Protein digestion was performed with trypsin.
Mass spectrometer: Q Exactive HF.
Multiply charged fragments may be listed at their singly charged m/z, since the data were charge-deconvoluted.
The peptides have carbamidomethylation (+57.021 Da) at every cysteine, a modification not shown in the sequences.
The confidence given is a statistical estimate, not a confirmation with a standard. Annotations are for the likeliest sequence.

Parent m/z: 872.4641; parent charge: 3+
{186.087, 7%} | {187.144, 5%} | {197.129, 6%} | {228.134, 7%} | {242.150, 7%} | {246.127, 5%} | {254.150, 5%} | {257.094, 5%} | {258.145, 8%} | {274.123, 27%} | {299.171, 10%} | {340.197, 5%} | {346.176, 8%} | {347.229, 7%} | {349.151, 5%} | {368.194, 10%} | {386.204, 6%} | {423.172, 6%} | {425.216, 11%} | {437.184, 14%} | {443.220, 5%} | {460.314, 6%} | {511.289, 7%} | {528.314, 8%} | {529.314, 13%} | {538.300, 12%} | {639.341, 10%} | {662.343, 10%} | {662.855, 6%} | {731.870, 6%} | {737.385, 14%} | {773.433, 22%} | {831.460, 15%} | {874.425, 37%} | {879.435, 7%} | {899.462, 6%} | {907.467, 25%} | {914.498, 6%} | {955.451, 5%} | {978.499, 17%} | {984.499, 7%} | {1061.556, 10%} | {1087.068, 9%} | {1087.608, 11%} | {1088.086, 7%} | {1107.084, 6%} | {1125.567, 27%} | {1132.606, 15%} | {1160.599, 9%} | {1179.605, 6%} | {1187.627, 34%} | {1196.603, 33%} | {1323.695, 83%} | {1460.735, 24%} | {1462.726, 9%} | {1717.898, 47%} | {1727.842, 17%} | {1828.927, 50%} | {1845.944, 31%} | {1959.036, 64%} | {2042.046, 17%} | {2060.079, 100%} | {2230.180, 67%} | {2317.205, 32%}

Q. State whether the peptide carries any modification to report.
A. Negative.

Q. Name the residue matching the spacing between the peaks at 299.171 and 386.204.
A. A gap of 87.033 fits serine (S), residue mass 87.032.

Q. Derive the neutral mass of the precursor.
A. The calculation (m/z − 1.00728) × 3 returns 2614.370 Da.

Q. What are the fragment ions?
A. y19 (2060.079); y12 (1323.695); y21 (2230.180); y18 (1959.036); y17-NH3 (1828.927); y16 (1717.898); y23++ (1187.627); y22 (2317.205); y17 (1845.944); y13 (1460.735); y19-H2O (2042.046); b7-H2O (538.300); b6-H2O (425.216); b8-H2O (639.341); y12++ (662.343); b5-H2O (368.194); b4 (299.171); y20++ (1087.068); internal LGS (258.145); internal QG (186.087); y9 (984.499); internal LN (228.134); b3 (242.150); y3 (347.229); b5 (386.204); y4 (460.314); y21-NH3++ (1107.084); b6 (443.220)

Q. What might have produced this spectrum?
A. AGLGSGLTLQGTVHPELNHSGELTVK
Reliability: 0.99

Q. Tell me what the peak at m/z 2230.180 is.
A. At m/z 2230.180: y21, corresponding to the last 21 residues (GLTLQGTVHPELNHSGELTVK), charge 1+.

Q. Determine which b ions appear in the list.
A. b3, b4, b5 and b6.

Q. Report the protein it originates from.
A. Very long-chain specific acyl-CoA dehydrogenase, mitochondrial (acadvl, A0AB32TU96), residues 518 to 543.

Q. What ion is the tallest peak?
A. m/z 2060.079 represents y19, namely the last 19 residues (TLQGTVHPELNHSGELTVK), charge 1+.